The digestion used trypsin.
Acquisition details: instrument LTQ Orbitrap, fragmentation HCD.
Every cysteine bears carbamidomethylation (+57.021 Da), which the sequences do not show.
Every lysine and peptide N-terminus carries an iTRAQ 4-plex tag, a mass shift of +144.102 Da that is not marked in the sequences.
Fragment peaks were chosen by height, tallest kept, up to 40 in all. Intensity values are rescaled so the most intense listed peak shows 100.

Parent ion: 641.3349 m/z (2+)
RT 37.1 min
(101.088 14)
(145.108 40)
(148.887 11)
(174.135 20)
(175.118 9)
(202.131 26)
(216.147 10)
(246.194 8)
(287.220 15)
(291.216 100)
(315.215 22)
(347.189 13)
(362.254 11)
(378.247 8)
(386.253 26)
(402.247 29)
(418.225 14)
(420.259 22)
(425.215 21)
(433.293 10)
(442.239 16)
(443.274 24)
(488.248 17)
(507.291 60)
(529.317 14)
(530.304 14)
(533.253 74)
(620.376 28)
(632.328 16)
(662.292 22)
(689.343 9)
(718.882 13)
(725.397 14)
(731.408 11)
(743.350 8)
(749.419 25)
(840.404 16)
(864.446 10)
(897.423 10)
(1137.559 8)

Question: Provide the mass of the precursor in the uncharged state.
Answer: Subtract 1.00728 from the m/z and multiply the result by 2: 1280.655 Da.

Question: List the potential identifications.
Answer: AMADELSEK, confident, 99%

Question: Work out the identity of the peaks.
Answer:
- 291.22: y1 +K
- 420.26: y2 +E
- 507.29: y3 +S
- 620.38: y4 +L
- 749.42: y5 +E
- 864.45: y6 +D
- 216.15: b1 +A
- 347.19: b2 +M
- 418.23: b3 +A
- 533.25: b4 +D
- 662.29: b5 +E
- 402.25: y2-H2O
- 731.41: y5-H2O
- 632.33: precursor-H2O²⁺
- 145.11: whole tag

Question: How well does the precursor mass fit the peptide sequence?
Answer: Using the theoretical m/z of 641.3336, one obtains an error of +2.1 ppm.